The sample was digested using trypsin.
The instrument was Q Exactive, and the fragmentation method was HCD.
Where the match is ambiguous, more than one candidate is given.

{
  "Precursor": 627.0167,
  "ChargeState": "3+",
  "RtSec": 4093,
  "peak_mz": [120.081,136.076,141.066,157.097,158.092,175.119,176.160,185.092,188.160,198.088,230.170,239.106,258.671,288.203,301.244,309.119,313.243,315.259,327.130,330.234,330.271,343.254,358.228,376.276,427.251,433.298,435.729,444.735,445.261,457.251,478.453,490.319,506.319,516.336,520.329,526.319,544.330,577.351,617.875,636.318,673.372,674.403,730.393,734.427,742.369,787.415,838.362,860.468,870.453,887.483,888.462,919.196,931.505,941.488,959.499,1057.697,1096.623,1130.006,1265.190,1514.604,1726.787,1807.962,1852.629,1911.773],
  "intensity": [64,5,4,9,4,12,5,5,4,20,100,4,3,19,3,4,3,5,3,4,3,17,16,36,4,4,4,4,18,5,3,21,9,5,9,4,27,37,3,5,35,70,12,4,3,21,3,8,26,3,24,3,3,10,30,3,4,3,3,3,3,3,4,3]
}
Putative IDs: {"[TMT6plex]-QSVEGGTAFVPSNK[TMT6plex]": "99%"}
PTMs: a TMT 6/10/11-plex tag on the N-terminus and a TMT 6/10/11-plex tag on K14
Elemental formula: C77[13C]8H137N19[15N]2O26
Mass error: +1.6 ppm
Cleavages seen: 12 of 13
Peak annotations: imm. F = 120.081, internal PS-CO = 157.097, internal PS = 185.092, cleaved tag = 230.170, a1 = 330.234, b1 = 358.228, y1 = 376.276, b2-H2O = 427.251, b2 = 445.261, y2 = 490.319, a3 = 516.336, b3-H2O = 526.319, b3 = 544.330, y3 = 577.351, b4 = 673.372, y4 = 674.403, b5 = 730.393, b6 = 787.415, a7 = 860.468, b7-H2O = 870.453, b7 = 888.462, a8 = 931.505, b8-H2O = 941.488, b8 = 959.499